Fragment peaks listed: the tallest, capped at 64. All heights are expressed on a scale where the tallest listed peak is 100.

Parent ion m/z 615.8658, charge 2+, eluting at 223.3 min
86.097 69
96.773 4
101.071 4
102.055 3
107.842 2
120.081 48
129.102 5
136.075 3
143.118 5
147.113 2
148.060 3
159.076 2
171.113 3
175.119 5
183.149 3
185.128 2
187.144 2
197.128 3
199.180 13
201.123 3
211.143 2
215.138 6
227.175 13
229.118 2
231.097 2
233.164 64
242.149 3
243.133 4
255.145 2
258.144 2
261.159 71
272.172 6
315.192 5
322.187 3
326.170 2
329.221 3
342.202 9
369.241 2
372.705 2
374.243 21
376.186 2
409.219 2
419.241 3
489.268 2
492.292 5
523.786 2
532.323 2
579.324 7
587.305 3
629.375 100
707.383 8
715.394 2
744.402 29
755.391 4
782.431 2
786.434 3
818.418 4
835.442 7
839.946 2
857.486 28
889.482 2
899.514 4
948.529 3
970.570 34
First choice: FLLLDPIFPR
How sure: very high, 99%
Formula: C62H95N13O13
Matched intensity: 81%
Bond coverage: 8 of 9
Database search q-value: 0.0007
Precursor neutral mass: 1229.717 Da
Peak identities: 86.097 (Imm-L/I), 120.081 (Imm-F), 175.119 (y1), 183.149 (internal-PI-28), 199.180 (internal-LL-28), 201.123 (internal-LD-28), 211.143 (internal-PI), 227.175 (internal-LL), 229.118 (internal-LD), 233.164 (a2), 255.145 (y2-17), 261.159 (b2), 272.172 (y2), 315.192 (y5^2), 326.170 (internal-LDP), 342.202 (internal-LLD), 372.705 (y6^2), 374.243 (b3), 419.241 (y3), 532.323 (y4), 629.375 (y5), 744.402 (y6), 857.486 (y7), 970.570 (y8)

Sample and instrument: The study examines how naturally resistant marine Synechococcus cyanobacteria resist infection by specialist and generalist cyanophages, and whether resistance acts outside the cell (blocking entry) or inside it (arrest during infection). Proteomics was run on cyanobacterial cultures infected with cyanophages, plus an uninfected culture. Experimental condition: organism: Synechococcus; treatment: cyanophage infection. Digestion of the proteins employed trypsin. Precursors were fragmented using HCD; instrument: Q Exactive.